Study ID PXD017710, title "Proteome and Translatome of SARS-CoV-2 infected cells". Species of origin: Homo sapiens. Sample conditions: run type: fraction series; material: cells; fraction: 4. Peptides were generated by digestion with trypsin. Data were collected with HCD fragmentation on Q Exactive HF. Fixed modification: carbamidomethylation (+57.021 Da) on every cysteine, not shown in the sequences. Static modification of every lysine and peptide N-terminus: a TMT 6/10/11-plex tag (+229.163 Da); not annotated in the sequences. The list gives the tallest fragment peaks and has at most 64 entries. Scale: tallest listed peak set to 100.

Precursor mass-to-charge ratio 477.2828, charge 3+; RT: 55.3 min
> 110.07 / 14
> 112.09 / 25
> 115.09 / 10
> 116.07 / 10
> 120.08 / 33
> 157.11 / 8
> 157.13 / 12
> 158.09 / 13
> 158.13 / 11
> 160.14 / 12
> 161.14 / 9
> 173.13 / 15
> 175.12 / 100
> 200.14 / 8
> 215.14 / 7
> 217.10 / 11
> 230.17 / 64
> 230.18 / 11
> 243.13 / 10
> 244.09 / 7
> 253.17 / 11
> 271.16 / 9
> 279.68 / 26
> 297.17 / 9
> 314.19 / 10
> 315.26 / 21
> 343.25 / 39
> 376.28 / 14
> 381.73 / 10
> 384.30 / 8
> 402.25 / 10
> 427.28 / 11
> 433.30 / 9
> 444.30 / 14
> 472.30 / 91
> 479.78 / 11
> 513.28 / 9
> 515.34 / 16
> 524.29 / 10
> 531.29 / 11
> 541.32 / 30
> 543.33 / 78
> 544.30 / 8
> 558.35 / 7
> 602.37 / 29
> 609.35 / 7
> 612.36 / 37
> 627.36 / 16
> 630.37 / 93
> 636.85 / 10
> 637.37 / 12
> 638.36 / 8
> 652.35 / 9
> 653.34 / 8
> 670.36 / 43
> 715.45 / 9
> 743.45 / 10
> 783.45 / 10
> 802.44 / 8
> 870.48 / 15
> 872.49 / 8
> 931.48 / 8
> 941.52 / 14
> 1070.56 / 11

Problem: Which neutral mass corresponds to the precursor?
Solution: The m/z less the proton mass (1.00728), all multiplied by 3, is 1428.827 Da.

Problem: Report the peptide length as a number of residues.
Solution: 10 residues in total.

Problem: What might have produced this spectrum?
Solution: LEASIENLRR
Probability correct: 0.99

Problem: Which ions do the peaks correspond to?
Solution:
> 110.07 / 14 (unknown)
> 112.09 / 25 (immonium R-17)
> 115.09 / 10 (unknown)
> 116.07 / 10 (unknown)
> 120.08 / 33 (unknown)
> 157.11 / 8 (y1-18)
> 157.13 / 12 (unknown)
> 158.09 / 13 (y1-17)
> 158.13 / 11 (unknown)
> 160.14 / 12 (unknown)
> 161.14 / 9 (unknown)
> 173.13 / 15 (unknown)
> 175.12 / 100 (y1)
> 200.14 / 8 (unknown)
> 215.14 / 7 (int. IE-28)
> 217.10 / 11 (unknown)
> 230.17 / 64 (intact tag)
> 230.18 / 11 (unknown)
> 243.13 / 10 (int. IE)
> 244.09 / 7 (int. EN)
> 253.17 / 11 (unknown)
> 271.16 / 9 (y4-17^2+)
> 279.68 / 26 (y4^2+)
> 297.17 / 9 (unknown)
> 314.19 / 10 (y2-17)
> 315.26 / 21 (a1)
> 343.25 / 39 (b1)
> 376.28 / 14 (unknown)
> 381.73 / 10 (unknown)
> 384.30 / 8 (unknown)
> 402.25 / 10 (unknown)
> 427.28 / 11 (y3-17)
> 433.30 / 9 (unknown)
> 444.30 / 14 (y3)
> 472.30 / 91 (b2)
> 479.78 / 11 (y8^2+)
> 513.28 / 9 (int. ENLR)
> 515.34 / 16 (a3)
> 524.29 / 10 (unknown)
> 531.29 / 11 (unknown)
> 541.32 / 30 (y4-17)
> 543.33 / 78 (b3)
> 544.30 / 8 (y9^2+)
> 558.35 / 7 (y4)
> 602.37 / 29 (a4)
> 609.35 / 7 (unknown)
> 612.36 / 37 (b4-18)
> 627.36 / 16 (unknown)
> 630.37 / 93 (b4)
> 636.85 / 10 (unknown)
> 637.37 / 12 (unknown)
> 638.36 / 8 (unknown)
> 652.35 / 9 (unknown)
> 653.34 / 8 (unknown)
> 670.36 / 43 (y5-17)
> 715.45 / 9 (a5)
> 743.45 / 10 (b5)
> 783.45 / 10 (y6-17)
> 802.44 / 8 (unknown)
> 870.48 / 15 (y7-17)
> 872.49 / 8 (b6)
> 931.48 / 8 (unknown)
> 941.52 / 14 (y8-17)
> 1070.56 / 11 (y9-17)

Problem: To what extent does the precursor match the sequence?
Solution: Error +1.0 ppm vs. calculated m/z 477.2823.

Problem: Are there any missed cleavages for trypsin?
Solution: 1, namely after R9.